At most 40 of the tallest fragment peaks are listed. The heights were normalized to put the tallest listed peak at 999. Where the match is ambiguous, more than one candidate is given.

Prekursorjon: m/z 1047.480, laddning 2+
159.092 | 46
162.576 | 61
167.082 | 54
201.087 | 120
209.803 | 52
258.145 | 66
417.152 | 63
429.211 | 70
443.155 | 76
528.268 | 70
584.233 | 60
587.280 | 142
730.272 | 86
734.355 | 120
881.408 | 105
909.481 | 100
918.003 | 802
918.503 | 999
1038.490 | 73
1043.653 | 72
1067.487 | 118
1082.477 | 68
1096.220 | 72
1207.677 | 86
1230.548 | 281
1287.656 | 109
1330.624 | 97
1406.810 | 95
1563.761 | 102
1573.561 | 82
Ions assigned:
mz,ion
587.280,y5
734.355,y6 +F
881.408,y7 +F
1067.487,y8 +W
1230.548,y9 +Y
1563.761,y12 +SFV
443.155,b4-17
1038.490,precursor-18^2
159.092,immonium W
Likeliest peptide: QMAEASFVYWFFGYGYK
Est. probability: 90%
Also possible: -
Mods: none
Elemental formula: C104H132N20O25S
Backbone bonds with an ion: 6 of 16
Source protein: Lipid droplet localized protein (ldp-1, Q9GZE9)
Residues: 324-340
Taxon: Caenorhabditis elegans
Measured neutral mass: 2092.945 Da
Residues whose order the peaks leave open: Q1-A5, S6-V8, G13-K17

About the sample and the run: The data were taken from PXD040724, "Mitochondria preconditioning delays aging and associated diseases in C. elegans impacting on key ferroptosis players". Sampled organism(s): Caenorhabditis elegans. The sample: material: whole worms; extract: tryptic digest of worm lysate. Protein digestion was performed with trypsin. Mass spectrometer used: Q Exactive.